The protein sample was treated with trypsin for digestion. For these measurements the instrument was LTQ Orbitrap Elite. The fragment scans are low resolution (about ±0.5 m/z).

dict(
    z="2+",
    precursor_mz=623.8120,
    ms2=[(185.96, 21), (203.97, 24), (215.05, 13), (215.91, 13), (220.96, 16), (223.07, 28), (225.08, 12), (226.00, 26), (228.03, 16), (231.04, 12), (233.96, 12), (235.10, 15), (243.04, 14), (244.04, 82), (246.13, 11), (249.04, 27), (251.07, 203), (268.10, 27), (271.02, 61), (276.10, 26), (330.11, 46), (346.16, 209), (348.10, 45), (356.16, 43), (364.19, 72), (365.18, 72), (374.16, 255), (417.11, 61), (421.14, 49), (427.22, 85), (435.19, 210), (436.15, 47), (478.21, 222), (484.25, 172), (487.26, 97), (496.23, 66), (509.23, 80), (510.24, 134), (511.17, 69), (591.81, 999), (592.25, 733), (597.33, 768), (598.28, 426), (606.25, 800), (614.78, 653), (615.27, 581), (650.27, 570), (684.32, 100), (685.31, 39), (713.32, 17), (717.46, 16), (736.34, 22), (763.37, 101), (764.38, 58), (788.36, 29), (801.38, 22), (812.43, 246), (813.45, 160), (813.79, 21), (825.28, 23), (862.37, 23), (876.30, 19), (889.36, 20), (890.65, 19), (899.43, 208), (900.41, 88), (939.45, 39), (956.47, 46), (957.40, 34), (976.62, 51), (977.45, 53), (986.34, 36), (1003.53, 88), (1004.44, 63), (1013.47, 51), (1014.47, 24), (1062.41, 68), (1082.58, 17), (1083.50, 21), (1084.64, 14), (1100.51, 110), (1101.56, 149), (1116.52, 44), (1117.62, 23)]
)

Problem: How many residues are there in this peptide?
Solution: The peptide has 12 residues.

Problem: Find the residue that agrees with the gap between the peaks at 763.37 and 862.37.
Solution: The distance between the peaks is 99.00, which fits the residue mass of valine (V), 99.07.

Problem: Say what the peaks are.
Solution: 348.10 = y4; 435.19 = y5 +S; 650.27 = y7 +SQ; 763.37 = y8 +I; 862.37 = y9 +V; 271.02 = b2 +NR; 484.25 = b4 +NV; 597.33 = b5 +I; 684.32 = b6 +S; 812.43 = b7 +Q; 899.43 = b8 +S; 956.47 = b9 +G; 1013.47 = b10 +G; 1100.51 = b11 +S; 330.11 = y4-H2O; 417.11 = y5-H2O; 939.45 = b9-NH3; 1083.50 = b11-NH3; 614.78 = prec-H2O++; 436.15 = y5 iso1; 685.31 = b6 iso1; 764.38 = y8 iso1; 813.45 = b7 iso1; 900.41 = b8 iso1; 957.40 = b9 iso1; 1014.47 = b10 iso1; 1084.64 = b11-NH3 iso1

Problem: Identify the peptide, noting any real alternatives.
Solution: NRNVISQSGGSQ
Confidence: almost certain

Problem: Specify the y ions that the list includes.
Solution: y4, y5, y7, y8 and y9.

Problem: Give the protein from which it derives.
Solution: Probable inorganic carbon transporter subunit DabB (dabB, A0A1E7YT36), residues 553 to 564.